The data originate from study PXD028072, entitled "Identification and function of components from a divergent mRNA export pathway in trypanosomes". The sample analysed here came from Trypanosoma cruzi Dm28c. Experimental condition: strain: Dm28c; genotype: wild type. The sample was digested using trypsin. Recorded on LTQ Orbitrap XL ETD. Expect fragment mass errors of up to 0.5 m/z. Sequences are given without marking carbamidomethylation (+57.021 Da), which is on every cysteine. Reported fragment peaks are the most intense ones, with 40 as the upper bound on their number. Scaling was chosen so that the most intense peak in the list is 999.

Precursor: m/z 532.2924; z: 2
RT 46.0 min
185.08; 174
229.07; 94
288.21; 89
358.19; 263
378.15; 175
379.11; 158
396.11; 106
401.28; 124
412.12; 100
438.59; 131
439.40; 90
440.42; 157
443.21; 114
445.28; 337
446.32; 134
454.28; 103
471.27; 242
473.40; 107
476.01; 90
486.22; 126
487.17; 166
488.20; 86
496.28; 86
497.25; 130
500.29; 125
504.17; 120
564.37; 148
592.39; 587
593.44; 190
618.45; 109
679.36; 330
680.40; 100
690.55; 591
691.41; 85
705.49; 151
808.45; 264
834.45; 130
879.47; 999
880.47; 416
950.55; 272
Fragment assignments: y2 +LR 288.21 | y3 +I 401.28 | y4 +Y 564.37 | y5 +D 679.36 | y6 +E 808.45 | y7 +A 879.47 | y7(2+) 440.42 | y8 +A 950.55 | y8(2+) 476.01 | b2 +IA 185.08 | b5 +AED 500.29 | y5 13C 680.40 | y7 13C 880.47
Peptide matches:
1. IAAEDYILR 99%
Modifications: none | Elemental formula: C48H78N12O15 | Theoretical neutral mass: 1062.5710 Da | Intensity explained: 41% | Bonds covered: 7 of 8 | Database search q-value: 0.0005 | From protein: Mitochondrial RNA binding complex 1 subunit (TCDM_03925, V5BHU4) | Location: 125-133 | Measured neutral mass: 1062.570 Da